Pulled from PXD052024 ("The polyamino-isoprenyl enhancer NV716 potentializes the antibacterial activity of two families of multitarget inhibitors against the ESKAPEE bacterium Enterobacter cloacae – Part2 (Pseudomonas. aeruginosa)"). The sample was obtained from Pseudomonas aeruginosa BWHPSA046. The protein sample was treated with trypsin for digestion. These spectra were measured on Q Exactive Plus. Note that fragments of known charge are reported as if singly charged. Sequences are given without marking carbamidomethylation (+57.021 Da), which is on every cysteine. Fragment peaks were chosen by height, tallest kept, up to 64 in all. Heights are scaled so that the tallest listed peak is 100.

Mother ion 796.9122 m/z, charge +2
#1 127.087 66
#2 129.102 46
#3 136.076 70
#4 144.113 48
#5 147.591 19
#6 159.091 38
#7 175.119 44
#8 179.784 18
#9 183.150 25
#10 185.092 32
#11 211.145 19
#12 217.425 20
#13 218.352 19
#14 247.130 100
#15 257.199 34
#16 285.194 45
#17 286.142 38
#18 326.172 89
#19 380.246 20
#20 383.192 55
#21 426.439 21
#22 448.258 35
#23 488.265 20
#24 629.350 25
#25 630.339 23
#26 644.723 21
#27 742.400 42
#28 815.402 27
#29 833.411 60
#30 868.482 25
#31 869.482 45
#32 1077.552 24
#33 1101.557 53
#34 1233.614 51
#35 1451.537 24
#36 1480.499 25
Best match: K[+43.0058]LYASASSPLDGLID
Est. probability: 40%
Other candidates: something else (confidence 60%)
Measured neutral mass: 1591.810 Da
Peak identities:
247.130,y(2)
326.172,internal PLD
136.076,Imm-Y
833.411,b(8)-H2O
383.192,internal PLDG
1233.614,b(12)
144.113,a(1)
285.194,b(2)
742.400,y(7)
286.142,internal LDG
448.258,b(3)
257.199,a(2)